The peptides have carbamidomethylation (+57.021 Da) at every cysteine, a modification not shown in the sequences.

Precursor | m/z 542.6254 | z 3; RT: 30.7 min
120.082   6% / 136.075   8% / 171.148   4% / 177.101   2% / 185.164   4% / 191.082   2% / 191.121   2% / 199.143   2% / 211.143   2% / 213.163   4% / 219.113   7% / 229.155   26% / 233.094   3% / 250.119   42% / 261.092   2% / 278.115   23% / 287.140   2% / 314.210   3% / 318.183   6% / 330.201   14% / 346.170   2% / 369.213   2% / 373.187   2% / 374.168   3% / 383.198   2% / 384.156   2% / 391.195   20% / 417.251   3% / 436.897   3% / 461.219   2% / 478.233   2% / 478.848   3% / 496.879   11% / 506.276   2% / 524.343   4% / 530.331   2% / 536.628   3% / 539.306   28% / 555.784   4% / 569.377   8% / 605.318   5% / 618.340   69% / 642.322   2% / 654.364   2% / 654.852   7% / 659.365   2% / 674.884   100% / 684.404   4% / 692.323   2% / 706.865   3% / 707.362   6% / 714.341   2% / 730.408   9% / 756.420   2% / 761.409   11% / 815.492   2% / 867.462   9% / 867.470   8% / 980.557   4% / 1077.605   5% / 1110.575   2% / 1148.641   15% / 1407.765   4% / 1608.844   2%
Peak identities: y12²⁺ = 674.884; y11²⁺ = 618.340; a2 = 250.119; y9²⁺ = 539.306; b2 = 278.115; b3 = 391.195; y10 = 1148.641; y6 = 730.408; immonium Y = 136.075; y7 = 867.470; b11²⁺ = 605.318; y9 = 1077.605; y8 = 980.557; y3 = 417.251; precursor-H2O³⁺ = 536.628; b3-NH3 = 374.168; y2-NH3 = 287.140; y5 = 659.365; y13²⁺ = 756.420; int(PL) = 211.143; b2-NH3 = 261.092; int(LSAP) = 369.213; b3-H2O = 373.187; b4 = 478.233; y4 = 530.331
Top candidate: NYLSAPLHAEIIER
Conf.: almost certain, 99%
Competing matches: nothing close
Modifications: none; Formula: C73H116N20O22; Calculated monoisotopic mass: 1624.8573 Da; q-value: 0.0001; Protein: Programmed cell death protein (CEY00_Acc23993, A0A2R6Q0T9); Taxon: Actinidia chinensis; Measured neutral mass: 1624.854 Da

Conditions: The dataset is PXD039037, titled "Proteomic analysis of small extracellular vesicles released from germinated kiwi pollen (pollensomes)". Sample organism: Actinidia chinensis. EVs pelleted by ultracentrifugation (100000 g) from germination medium, lysed in RIPA, S-trap trypsin digestion, RP-HPLC (C18 microflow) on TripleTOF 6600+, data-dependent acquisition (Top 30). Recorded for this sample: material: extracellular vesicles from pollen; treatment: germinated pollen; medium: germination medium (10% sucrose, boric acid, calcium nitrate). Protein digestion was performed with trypsin. What were the spectra measured on? TripleTOF 6600.